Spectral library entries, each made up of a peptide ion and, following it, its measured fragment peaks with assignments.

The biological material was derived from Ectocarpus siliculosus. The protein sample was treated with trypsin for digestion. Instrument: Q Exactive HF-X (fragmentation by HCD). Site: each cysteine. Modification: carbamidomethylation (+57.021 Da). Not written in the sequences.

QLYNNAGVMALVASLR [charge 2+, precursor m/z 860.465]
120.081 ... 100.00
127.087 ... 7.40
129.103 ... 32.28
130.065 ... 9.11
130.086 ... 10.42
136.076 ... 53.86 = Y immonium
141.103 ... 18.14
143.118 ... 9.46
147.059 ... 12.68
147.113 ... 24.61
155.082 ... 12.45
159.092 ... 10.19
169.097 ... 25.98
169.133 ... 6.76
171.113 ... 11.06
173.092 ... 7.36
173.129 ... 23.12
175.120 ... 24.83 = y_1
183.113 ... 7.03
183.149 ... 10.94
185.165 ... 15.48
186.124 ... 46.88
187.072 ... 6.88
187.107 ... 7.53
187.144 ... 8.45
196.145 ... 6.79
197.129 ... 18.20
199.108 ... 10.31
199.181 ... 7.48
200.103 ... 20.89
201.124 ... 24.18
211.144 ... 11.93
212.103 ... 9.28
213.087 ... 8.22
213.159 ... 8.38
214.119 ... 18.99
214.155 ... 27.32 = a_2
215.139 ... 7.78
217.082 ... 7.04
217.134 ... 12.18
219.113 ... 7.32
224.139 ... 8.81 = b_2-18
226.119 ... 8.95
229.093 ... 12.01
229.119 ... 8.81
234.145 ... 28.52
235.108 ... 7.47
240.134 ... 8.14
242.150 ... 19.96 = b_2
245.128 ... 8.72
270.110 ... 16.46
272.174 ... 12.26
278.116 ... 14.18
288.204 ... 6.69 = y_2
298.139 ... 7.76
302.284 ... 9.31
311.172 ... 7.44
313.187 ... 14.65
355.160 ... 8.12
405.216 ... 7.92 = b_3
446.275 ... 14.03 = y_4
525.264 ... 9.31
545.341 ... 6.84 = y_5
602.283 ... 6.81
616.276 ... 11.06 = b_5-17
633.301 ... 14.01 = b_5
645.299 ... 7.05
668.372 ... 8.19
687.315 ... 14.03 = b_6-17
729.457 ... 10.85 = y_7
777.397 ... 11.37
829.407 ... 6.74
837.372 ... 7.52
843.436 ... 17.97
851.462 ... 18.99 = p-18^2
852.460 ... 23.25
871.498 ... 24.39
872.476 ... 9.04
888.425 ... 6.74
906.465 ... 14.48
919.424 ... 11.51
920.446 ... 14.33
979.479 ... 7.01
979.960 ... 8.45
1003.442 ... 16.02
1016.598 ... 43.04 = y_10
1043.473 ... 11.25
1045.522 ... 10.28
1053.511 ... 16.96
1087.625 ... 21.02 = y_11
1121.561 ... 10.66
1142.522 ... 10.97
1160.552 ... 9.55
1185.562 ... 9.66
1201.655 ... 13.89 = y_12
1295.634 ... 6.78
1315.721 ... 15.75 = y_13
1316.700 ... 10.14
1351.643 ... 7.20
1478.770 ... 14.54 = y_14
Confidence in the match: secure

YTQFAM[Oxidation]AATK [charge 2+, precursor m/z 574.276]
84.045 ... 12.22 = Q-17 immonium
84.082 ... 6.15 = K-17 immonium
86.097 ... 10.65
101.072 ... 37.43 = Q immonium
102.056 ... 2.18
110.072 ... 5.95
112.088 ... 2.98
119.049 ... 2.27
119.082 ... 7.57
120.081 ... 6.90 = F immonium
129.066 ... 3.29
129.103 ... 16.93 = y_1-18
130.087 ... 9.90 = y_1-17
136.076 ... 100.00 = Y immonium
141.102 ... 2.46
145.060 ... 2.79
147.113 ... 20.54 = y_1
158.093 ... 3.62
169.097 ... 12.69
171.113 ... 2.91
173.092 ... 2.33
175.120 ... 16.17
186.089 ... 3.13
192.102 ... 37.43
195.075 ... 3.84
202.087 ... 4.13
204.135 ... 4.91
212.103 ... 5.26
216.019 ... 3.44
219.080 ... 3.60
219.113 ... 3.12
228.134 ... 2.34
230.081 ... 5.78
230.114 ... 14.31
232.141 ... 33.47
237.124 ... 50.05 = a_2
240.099 ... 4.38
240.133 ... 2.18
244.166 ... 3.97
247.108 ... 12.77 = b_2-18
248.138 ... 2.15
248.162 ... 10.99 = y_2
264.135 ... 2.17
265.118 ... 17.14 = b_2
272.137 ... 2.45
275.172 ... 15.58
283.144 ... 2.84
290.117 ... 3.21 = int. AM[Oxidation]A
297.157 ... 3.48
300.138 ... 13.93
319.198 ... 7.77 = y_3
329.157 ... 5.66
330.143 ... 7.11
343.182 ... 5.28
346.184 ... 39.03
347.168 ... 25.31
352.199 ... 4.10
371.175 ... 15.45
375.165 ... 10.80 = b_3-18
375.222 ... 2.42
390.235 ... 11.29 = y_4
393.176 ... 2.80 = b_3
401.218 ... 6.23
401.710 ... 9.25
406.213 ... 13.21
428.198 ... 3.35
433.216 ... 23.35 = y_8-18^2
439.277 ... 2.62
444.185 ... 2.62
446.204 ... 4.30
453.210 ... 2.56
461.211 ... 5.16
466.223 ... 2.33
473.275 ... 3.41 = y_5-64
477.181 ... 4.69
477.242 ... 3.55
530.299 ... 2.15
537.271 ... 10.44 = y_5
539.257 ... 2.93
540.244 ... 3.53 = b_4
544.311 ... 10.09 = y_6-64
548.215 ... 3.09
556.288 ... 11.42
557.267 ... 15.19
565.260 ... 2.76
608.308 ... 24.12 = y_6
691.380 ... 17.58 = y_7-64
755.376 ... 29.17 = y_7
801.427 ... 2.97
802.410 ... 5.98
819.437 ... 9.21 = y_8-64
820.429 ... 2.45
865.415 ... 2.12
866.413 ... 10.19 = y_8-17
873.469 ... 2.21
874.548 ... 4.67
883.435 ... 13.27 = y_8
920.468 ... 2.63
984.485 ... 5.24 = y_9
985.469 ... 2.68
Confidence in the match: secure

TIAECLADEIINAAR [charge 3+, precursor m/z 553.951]
116.017 ... 1.75
120.081 ... 2.27
133.044 ... 6.34 = C(cam) immonium
142.123 ... 2.10
143.118 ... 1.98
158.093 ... 3.75 = y_1-17
173.093 ... 2.53 = int. AE-28
175.120 ... 14.75 = y_1
183.112 ... 1.71
185.056 ... 2.03
185.127 ... 1.55 = int. IA
186.088 ... 2.10 = int. NA
187.072 ... 5.47 = int. AD
187.145 ... 53.61 = a_2
187.164 ... 2.01
197.128 ... 1.90 = b_2-18
199.094 ... 1.45
199.181 ... 5.12 = int. II-28
201.087 ... 4.98 = int. AE
202.108 ... 2.98
215.139 ... 19.04 = b_2
216.122 ... 1.48 = y_4^2
217.083 ... 3.00 = int. DE-28
227.175 ... 1.91 = int. II
228.134 ... 2.33 = int. IN
229.131 ... 3.62 = y_2-17
245.078 ... 14.11 = int. DE
246.127 ... 5.98 = int. CL-28
246.156 ... 6.70 = y_2
270.108 ... 4.51
272.072 ... 3.08 = int. EC-18
272.664 ... 5.31 = y_5^2
274.122 ... 4.36 = int. CL
284.683 ... 2.00
286.177 ... 4.52 = b_3
290.081 ... 5.75 = int. EC
299.170 ... 2.41 = int. INA
300.166 ... 3.41 = y_3-17
302.286 ... 2.43
312.156 ... 1.90
314.171 ... 1.39 = int. IAE
316.113 ... 3.16 = int. ADE
317.194 ... 11.97 = y_3
343.108 ... 1.49 = int. AEC-18
344.672 ... 1.59
345.160 ... 4.73 = int. CLA
357.160 ... 2.64
358.158 ... 2.45
361.119 ... 13.70 = int. AEC
383.193 ... 4.21
385.152 ... 3.31 = int. ECL-18
391.745 ... 2.91
397.189 ... 1.58
403.164 ... 1.40 = int. ECL
414.211 ... 8.17 = y_4-17
428.190 ... 1.39
429.195 ... 1.84
431.169 ... 2.16
431.237 ... 71.78 = y_4
442.203 ... 4.03
446.206 ... 1.62
456.193 ... 1.86
460.187 ... 7.17 = int. CLAD
466.230 ... 2.45
474.203 ... 5.72 = int. IAEC
484.240 ... 1.97
527.295 ... 3.78 = y_5-17
544.321 ... 100.00 = y_5
544.421 ... 2.05
545.238 ... 3.26
547.251 ... 2.39
557.241 ... 6.00 = b_5-18
571.218 ... 1.81
575.251 ... 11.90 = b_5
579.312 ... 1.99
589.227 ... 3.62
597.327 ... 1.49
625.305 ... 1.74
628.278 ... 1.66
657.406 ... 28.69 = y_6
660.266 ... 3.81
670.323 ... 6.45 = b_6-18
688.331 ... 4.95 = b_6
741.359 ... 3.82 = b_7-18
768.439 ... 3.88 = y_7-18
786.453 ... 15.55 = y_7
789.304 ... 3.73
856.391 ... 3.08 = b_8-18
872.342 ... 1.94
874.399 ... 7.21 = b_8
883.457 ... 1.53 = y_8-18
884.434 ... 2.05
901.475 ... 27.12 = y_8
954.495 ... 2.03 = y_9-18
972.510 ... 12.63 = y_9
985.427 ... 3.25 = b_9-18
986.432 ... 3.57 = b_9-18+i
1003.454 ... 6.08
1004.439 ... 2.06
1085.590 ... 2.66 = y_10
Confidence in the match: secure

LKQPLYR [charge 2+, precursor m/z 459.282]
70.066 ... 6.96 = P immonium
72.082 ... 25.56
74.061 ... 6.18
84.045 ... 2.39 = Q-17 immonium
84.081 ... 10.86 = K-17 immonium
86.097 ... 21.33 = L/I immonium
101.071 ... 3.11 = Q immonium
101.107 ... 1.84 = K immonium
102.055 ... 3.06
110.072 ... 6.02
112.087 ... 1.84 = R-17 immonium
120.080 ... 3.23
127.086 ... 3.31
129.103 ... 100.00
129.113 ... 3.83 = R immonium
130.087 ... 5.09
136.076 ... 5.47 = Y immonium
143.082 ... 2.03
143.117 ... 3.87
147.113 ... 9.04
155.081 ... 1.80
157.097 ... 6.63
157.132 ... 2.15
158.092 ... 1.99 = y_1-17
171.112 ... 2.59
173.129 ... 5.31
175.119 ... 18.98 = y_1
183.148 ... 2.21
187.143 ... 3.74
189.123 ... 1.68
191.083 ... 3.56
195.113 ... 2.40
200.139 ... 1.95
201.125 ... 5.07
204.134 ... 1.77
205.097 ... 1.68
211.142 ... 3.68
214.117 ... 2.04
215.936 ... 2.80
215.962 ... 3.31
218.148 ... 4.28
219.078 ... 1.73
222.122 ... 3.49
224.174 ... 1.73 = b_2-18
225.158 ... 1.77 = b_2-17
228.133 ... 1.54
228.169 ... 2.92
239.148 ... 1.51
240.134 ... 5.32
242.149 ... 2.70
242.184 ... 14.55 = b_2
256.166 ... 5.40
257.160 ... 2.11
258.144 ... 4.44
268.164 ... 1.95
271.138 ... 3.76
272.134 ... 1.84
281.154 ... 7.93
285.153 ... 3.86
302.262 ... 2.08
313.184 ... 2.88
329.688 ... 6.46
331.199 ... 6.55
331.676 ... 2.07
338.180 ... 3.23 = y_2
339.199 ... 3.54
352.231 ... 3.12 = b_3-18
356.225 ... 3.61
357.211 ... 2.13
359.195 ... 1.71
360.153 ... 2.49
363.200 ... 1.73
370.245 ... 13.94 = b_3
371.720 ... 4.19
384.223 ... 1.60
394.717 ... 3.66
400.714 ... 1.77
402.739 ... 5.69 = y_6^2
426.716 ... 4.33
429.239 ... 11.76
451.260 ... 2.57 = y_3
464.241 ... 1.72
531.281 ... 1.59
548.320 ... 39.45 = y_4
561.301 ... 20.58
562.294 ... 3.49
588.331 ... 1.46
589.289 ... 2.20
618.312 ... 1.88
658.359 ... 3.75
659.357 ... 6.56 = y_5-17
660.348 ... 2.11
662.349 ... 8.60
663.334 ... 2.73
676.378 ... 21.62 = y_5
690.347 ... 7.00
691.341 ... 2.31
704.312 ... 1.72
761.403 ... 1.62
818.419 ... 3.65
Confidence in the match: secure